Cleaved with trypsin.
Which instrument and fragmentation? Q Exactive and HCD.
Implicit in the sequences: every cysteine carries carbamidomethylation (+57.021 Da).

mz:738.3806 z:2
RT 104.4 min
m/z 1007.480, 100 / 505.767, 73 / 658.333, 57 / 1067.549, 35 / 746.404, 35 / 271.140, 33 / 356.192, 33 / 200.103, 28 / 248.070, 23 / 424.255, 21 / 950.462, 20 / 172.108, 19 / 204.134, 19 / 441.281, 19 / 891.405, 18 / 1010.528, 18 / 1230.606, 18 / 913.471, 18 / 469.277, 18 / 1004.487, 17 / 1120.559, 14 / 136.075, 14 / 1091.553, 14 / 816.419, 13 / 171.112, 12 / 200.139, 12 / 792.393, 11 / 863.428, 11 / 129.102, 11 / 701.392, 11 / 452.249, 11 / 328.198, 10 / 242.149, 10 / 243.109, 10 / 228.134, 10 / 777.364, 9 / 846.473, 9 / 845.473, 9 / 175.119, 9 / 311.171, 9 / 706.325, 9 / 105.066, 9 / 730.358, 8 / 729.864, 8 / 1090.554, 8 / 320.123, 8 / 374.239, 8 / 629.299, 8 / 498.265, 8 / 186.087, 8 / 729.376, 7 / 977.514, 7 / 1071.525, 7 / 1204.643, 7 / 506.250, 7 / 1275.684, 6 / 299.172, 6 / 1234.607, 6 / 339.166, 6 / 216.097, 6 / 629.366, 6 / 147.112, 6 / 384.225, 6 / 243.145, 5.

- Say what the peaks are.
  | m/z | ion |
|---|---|
| 129.102 | y1-H2O |
| 147.112 | y1 |
| 171.112 | b2 |
| 204.134 | y2 |
| 216.097 | internal GSA |
| 228.134 | internal GLG |
| 242.149 | b3 |
| 243.109 | internal GAN |
| 299.172 | internal ANI |
| 328.198 | a4 |
| 339.166 | b4-NH3 |
| 356.192 | b4 |
| 374.239 | y4 |
| 441.281 | a5 |
| 452.249 | b5-NH3 |
| 469.277 | b5 |
| 629.366 | y7 |
| 729.376 | precursor-H2O^2+ |
| 729.864 | precursor-NH3^2+ |
| 792.393 | y8 |
| 863.428 | y9 |
| 950.462 | y10 |
| 1007.480 | y11 |
| 1120.559 | y12 |
| 1234.607 | y13 |

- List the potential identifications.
  LGANIGSAM[Dioxidation]GPTGLGK (90%)

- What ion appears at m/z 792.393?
  The peak at m/z 792.393 is y8: the last 8 residues (MGPTGLGK), charge 1+.

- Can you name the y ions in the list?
  y1, y2, y4, y7, y8, y9, y10, y11, y12 and y13.

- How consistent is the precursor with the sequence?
  Against the calculated m/z of 738.3798, the error is +1.1 ppm.

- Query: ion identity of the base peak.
  That's y11 at m/z 1007.480, in other words the last 11 residues (GSAMGPTGLGK), charge 1+.